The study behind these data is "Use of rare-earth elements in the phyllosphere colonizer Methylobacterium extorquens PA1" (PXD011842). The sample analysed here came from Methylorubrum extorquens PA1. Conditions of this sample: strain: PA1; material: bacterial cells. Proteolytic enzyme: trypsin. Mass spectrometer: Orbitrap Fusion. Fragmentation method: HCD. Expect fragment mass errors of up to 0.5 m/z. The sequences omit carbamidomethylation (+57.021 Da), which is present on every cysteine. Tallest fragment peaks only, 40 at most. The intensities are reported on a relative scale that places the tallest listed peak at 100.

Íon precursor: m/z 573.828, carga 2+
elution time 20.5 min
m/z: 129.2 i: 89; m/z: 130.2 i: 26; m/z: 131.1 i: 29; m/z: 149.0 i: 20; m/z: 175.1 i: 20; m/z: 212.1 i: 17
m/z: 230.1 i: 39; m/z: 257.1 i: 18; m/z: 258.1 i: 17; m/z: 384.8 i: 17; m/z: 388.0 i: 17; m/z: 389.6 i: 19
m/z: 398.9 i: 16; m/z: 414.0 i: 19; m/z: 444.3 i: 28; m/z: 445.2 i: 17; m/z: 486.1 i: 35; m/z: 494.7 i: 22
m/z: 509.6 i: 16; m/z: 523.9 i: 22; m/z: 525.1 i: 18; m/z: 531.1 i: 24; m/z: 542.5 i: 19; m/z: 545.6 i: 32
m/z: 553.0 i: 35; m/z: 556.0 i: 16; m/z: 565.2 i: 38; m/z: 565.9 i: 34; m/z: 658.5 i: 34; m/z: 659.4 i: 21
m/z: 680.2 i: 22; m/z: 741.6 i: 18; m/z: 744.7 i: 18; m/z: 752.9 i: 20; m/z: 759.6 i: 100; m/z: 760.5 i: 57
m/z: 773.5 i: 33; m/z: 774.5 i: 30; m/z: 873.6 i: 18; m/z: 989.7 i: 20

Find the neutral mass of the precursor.
1145.641 Da, where the mass equals 2 times (m/z − 1.00728).

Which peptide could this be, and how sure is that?
SATKTLEAVAR - confident, 99%

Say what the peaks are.
y7 759.6; y7 13C 760.5; precursor-H2O^2 565.2; y6 658.5; y5 545.6; a2 131.1; y8^2 444.3; y1 175.1; a9 873.6

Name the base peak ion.
m/z 759.6 is due to y7, that is, the last 7 residues (TLEAVAR), charge 1+.